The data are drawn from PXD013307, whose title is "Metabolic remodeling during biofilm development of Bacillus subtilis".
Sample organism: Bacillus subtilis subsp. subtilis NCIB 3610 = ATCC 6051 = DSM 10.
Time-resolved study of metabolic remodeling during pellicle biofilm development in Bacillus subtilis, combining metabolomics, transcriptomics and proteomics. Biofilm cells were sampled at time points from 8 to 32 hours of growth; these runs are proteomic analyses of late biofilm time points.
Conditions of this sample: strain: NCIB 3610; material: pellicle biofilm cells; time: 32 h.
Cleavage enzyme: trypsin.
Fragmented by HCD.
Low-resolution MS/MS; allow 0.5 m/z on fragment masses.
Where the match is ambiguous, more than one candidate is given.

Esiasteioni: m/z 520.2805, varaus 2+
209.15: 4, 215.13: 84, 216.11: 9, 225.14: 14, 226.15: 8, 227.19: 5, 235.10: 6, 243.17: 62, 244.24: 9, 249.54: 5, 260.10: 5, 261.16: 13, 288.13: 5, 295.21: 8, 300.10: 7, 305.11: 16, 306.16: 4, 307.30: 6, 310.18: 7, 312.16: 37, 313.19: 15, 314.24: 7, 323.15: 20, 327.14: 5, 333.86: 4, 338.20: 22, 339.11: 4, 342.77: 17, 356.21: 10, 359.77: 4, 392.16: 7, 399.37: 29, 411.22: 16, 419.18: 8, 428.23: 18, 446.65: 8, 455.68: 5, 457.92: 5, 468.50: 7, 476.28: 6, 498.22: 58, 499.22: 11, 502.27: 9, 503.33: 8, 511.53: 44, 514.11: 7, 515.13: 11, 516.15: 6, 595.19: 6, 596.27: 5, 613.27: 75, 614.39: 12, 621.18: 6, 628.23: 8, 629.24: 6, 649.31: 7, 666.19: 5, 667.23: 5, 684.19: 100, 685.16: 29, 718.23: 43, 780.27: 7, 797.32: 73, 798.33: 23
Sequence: ELLADSVHR, 99%
Modifications: none
Chemical formula: C44H74N14O15
Precursor mass error: +0.6 ppm
Share of listed intensity explained: 67%
Bond coverage: 7 of 8
Protein's organism: Bacillus subtilis
Precursor neutral mass: 1038.546 Da
Order not fixed by the main ion series: H8-R9
Annotation:
209.15: 4 [none], 215.13: 84 [a2], 216.11: 9 [none], 225.14: 14 [b2-H2O], 226.15: 8 [none], 227.19: 5 [none], 235.10: 6 [none], 243.17: 62 [b2], 244.24: 9 [none], 249.54: 5 [none], 260.10: 5 [none], 261.16: 13 [none], 288.13: 5 [none], 295.21: 8 [y2-NH3], 300.10: 7 [none], 305.11: 16 [none], 306.16: 4 [none], 307.30: 6 [none], 310.18: 7 [none], 312.16: 37 [y2], 313.19: 15 [none], 314.24: 7 [none], 323.15: 20 [none], 327.14: 5 [none], 333.86: 4 [none], 338.20: 22 [b3-H2O], 339.11: 4 [none], 342.77: 17 [y6^2], 356.21: 10 [b3], 359.77: 4 [none], 392.16: 7 [none], 399.37: 29 [y7^2], 411.22: 16 [y3], 419.18: 8 [none], 428.23: 18 [none], 446.65: 8 [none], 455.68: 5 [y8^2], 457.92: 5 [none], 468.50: 7 [none], 476.28: 6 [none], 498.22: 58 [y4], 499.22: 11 [y4 M+1], 502.27: 9 [none], 503.33: 8 [none], 511.53: 44 [prec-H2O^2], 514.11: 7 [none], 515.13: 11 [none], 516.15: 6 [none], 595.19: 6 [y5-H2O], 596.27: 5 [none], 613.27: 75 [y5], 614.39: 12 [y5 M+1], 621.18: 6 [none], 628.23: 8 [none], 629.24: 6 [none], 649.31: 7 [none], 666.19: 5 [none], 667.23: 5 [none], 684.19: 100 [y6], 685.16: 29 [y6 M+1], 718.23: 43 [none], 780.27: 7 [none], 797.32: 73 [y7], 798.33: 23 [y7 M+1]